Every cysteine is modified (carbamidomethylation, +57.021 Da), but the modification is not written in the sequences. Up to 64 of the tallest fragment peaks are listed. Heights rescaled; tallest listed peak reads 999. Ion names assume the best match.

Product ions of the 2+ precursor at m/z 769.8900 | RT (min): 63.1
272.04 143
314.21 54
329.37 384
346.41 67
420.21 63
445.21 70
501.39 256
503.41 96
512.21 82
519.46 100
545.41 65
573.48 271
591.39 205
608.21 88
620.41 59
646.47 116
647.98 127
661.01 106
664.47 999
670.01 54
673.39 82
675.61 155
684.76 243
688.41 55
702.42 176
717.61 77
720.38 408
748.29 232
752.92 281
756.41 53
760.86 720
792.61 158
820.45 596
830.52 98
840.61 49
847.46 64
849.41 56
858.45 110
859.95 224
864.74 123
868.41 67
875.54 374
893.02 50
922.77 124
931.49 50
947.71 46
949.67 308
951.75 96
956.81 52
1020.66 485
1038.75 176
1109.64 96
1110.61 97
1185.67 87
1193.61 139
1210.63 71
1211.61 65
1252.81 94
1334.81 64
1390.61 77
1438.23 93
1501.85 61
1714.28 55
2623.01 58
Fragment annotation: 272.04 y2, 329.37 y3, 664.47 y6, 820.45 y8, 949.67 y9, 1020.66 y10, 684.76 y13^2, 720.38 y14^2, 519.46 b5, 875.54 b9, 1038.75 b10, 1109.64 b11, 1210.63 b12, 646.47 y6-H2O, 931.49 y9-H2O, 573.48 b6-NH3, 702.42 b7-NH3, 858.45 b9-NH3, 1193.61 b12-NH3, 847.46 a9, 501.39 y5 or b5-H2O, 760.86 precursor-H2O^2, 1211.61 b12 isotope
Ranking:
1. VAGQYAEGVYATGPR [99%]
Mods: none
Elemental formula: C68H103N19O22
Error: +8.4 ppm
Matched intensity: 62%
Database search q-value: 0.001
From protein: Amino acid ABC transporter, substrate-binding protein (dnl_54780, A0A975GIZ1)
Residues whose order the peaks leave open: G3-Y5, G8-V9, P14-R15

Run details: The sample was sourced from Desulfonema limicola str. Jadebusen. Proteogenomic study of substrate-dependent catabolic and regulatory networks in the sulfate-reducing family Desulfobacteraceae. This dataset covers shotgun proteomes (soluble fraction) of Desulfonema limicola grown anaerobically with different organic substrates, here butyrate and a fatty acid mix, in biological replicates. Proteolysis was carried out with trypsin. Mass spectrometer: Bruker Daltonics amaZon series. Expect fragment mass errors of up to 0.5 m/z.